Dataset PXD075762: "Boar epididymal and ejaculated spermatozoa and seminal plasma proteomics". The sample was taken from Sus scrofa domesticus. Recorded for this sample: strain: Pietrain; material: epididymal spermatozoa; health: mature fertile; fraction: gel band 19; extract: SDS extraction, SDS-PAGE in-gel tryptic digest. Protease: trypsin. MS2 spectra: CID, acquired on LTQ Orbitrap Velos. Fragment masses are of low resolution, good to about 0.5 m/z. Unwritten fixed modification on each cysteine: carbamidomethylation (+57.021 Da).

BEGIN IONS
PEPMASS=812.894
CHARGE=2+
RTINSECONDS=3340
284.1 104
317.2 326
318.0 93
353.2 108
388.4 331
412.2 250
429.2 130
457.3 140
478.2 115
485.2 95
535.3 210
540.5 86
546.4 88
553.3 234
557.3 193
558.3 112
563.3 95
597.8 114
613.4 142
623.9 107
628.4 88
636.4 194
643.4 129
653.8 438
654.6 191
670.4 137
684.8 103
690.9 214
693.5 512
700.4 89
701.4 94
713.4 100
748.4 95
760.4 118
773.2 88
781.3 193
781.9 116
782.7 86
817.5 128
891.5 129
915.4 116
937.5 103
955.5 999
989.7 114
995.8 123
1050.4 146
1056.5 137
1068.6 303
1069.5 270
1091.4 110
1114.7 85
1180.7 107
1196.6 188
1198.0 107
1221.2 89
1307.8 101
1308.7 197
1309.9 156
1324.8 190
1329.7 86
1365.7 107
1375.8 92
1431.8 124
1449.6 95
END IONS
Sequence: WNQQIM(ox)DGTFAGKI, probability 99%
PTMs: oxidation on M6 | Chemical formula: C72H109N19O22S | Matched intensity: 47% | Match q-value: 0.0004 | Protein match: Cytochrome c oxidase subunit (COX6B2, A0A8D0ZCX2) | Residues: 75-88 | Protein's organism: Sus scrofa | Measured neutral mass: 1623.773 Da | Stretches of unproven order: W1-N2, K13-I14
Peak assignments: 284.1 -> b2-NH3, 317.2 -> y3, 388.4 -> y4, 412.2 -> b3-NH3, 429.2 -> b3, 535.3 -> y5, 557.3 -> b4, 636.4 -> y6, 670.4 -> b5, 693.5 -> y7, 817.5 -> b6, 915.4 -> b7-NH3, 937.5 -> y9-H2O, 955.5 -> y9, 1068.6 -> y10, 1196.6 -> y11, 1308.7 -> b11, 1309.9 -> b11 isotope, 1324.8 -> y12, 1365.7 -> b12